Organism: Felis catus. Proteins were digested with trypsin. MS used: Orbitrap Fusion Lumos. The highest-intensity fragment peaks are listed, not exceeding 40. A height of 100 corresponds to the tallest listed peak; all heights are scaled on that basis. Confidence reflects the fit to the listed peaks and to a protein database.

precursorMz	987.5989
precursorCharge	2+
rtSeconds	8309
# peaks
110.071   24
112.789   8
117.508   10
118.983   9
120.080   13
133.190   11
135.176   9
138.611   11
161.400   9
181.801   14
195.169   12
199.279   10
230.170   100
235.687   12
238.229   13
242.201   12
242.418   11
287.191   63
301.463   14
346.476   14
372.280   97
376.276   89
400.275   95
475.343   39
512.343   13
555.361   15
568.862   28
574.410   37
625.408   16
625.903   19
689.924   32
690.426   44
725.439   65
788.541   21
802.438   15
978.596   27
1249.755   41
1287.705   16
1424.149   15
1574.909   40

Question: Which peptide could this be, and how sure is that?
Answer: [TMT6plex]-GIPLDSSSSLTIVVK[TMT6plex] [99%]

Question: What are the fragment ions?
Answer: 376.276 = y(1), 475.343 = y(2), 574.410 = y(3), 788.541 = y(5), 1249.755 = y(10), 1574.909 = y(13), 287.191 = b(1), 400.275 = b(2), 725.439 = b(5), 1287.705 = b(11), 372.280 = a(2), 978.596 = precursor-H2O++, 230.170 = whole tag

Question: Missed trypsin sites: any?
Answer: No site was missed.

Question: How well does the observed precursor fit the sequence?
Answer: The m/z should be 987.5980 in theory, so the error is +0.9 ppm.

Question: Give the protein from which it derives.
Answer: C2 domain-containing protein (MYOF, A0ABI7XJ63), residues 56 to 70.

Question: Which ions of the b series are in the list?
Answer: b1, b2, b5 and b11.